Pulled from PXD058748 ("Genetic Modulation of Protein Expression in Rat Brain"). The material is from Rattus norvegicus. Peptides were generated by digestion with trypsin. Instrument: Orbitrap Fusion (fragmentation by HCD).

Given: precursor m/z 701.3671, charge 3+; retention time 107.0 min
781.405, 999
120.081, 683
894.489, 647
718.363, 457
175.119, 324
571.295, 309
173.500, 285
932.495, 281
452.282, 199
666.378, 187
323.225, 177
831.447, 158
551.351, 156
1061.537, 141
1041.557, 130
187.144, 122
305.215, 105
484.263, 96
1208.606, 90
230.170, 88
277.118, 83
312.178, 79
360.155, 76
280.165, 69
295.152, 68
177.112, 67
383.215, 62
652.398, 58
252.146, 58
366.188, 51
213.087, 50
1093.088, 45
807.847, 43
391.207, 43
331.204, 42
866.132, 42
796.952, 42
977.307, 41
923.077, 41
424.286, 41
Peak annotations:
175.12 → y1
312.18 → y2
383.22 → y3
484.26 → y4
571.30 → y5
718.36 → y6
831.45 → y7
932.50 → y8
1061.54 → y9
1208.61 → y10
452.28 → b1
551.35 → b2
666.38 → b3
781.41 → b4
894.49 → b5
1041.56 → b6
295.15 → y2-NH3
366.19 → y3-NH3
424.29 → a1
277.12 → internal FE
120.08 → Imm-F
305.22 → cleaved tag
Rank 1: [TMTpro]-FVDDLFETIFSTAHR, secure
Monoisotopic mass: 2101.0805 Da; Precursor mass error: -0.5 ppm; Explained intensity: 79%; Bonds covered: 14 of 14; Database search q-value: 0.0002; Precursor neutral mass: 2101.079 Da; Residues the ladder does not order: none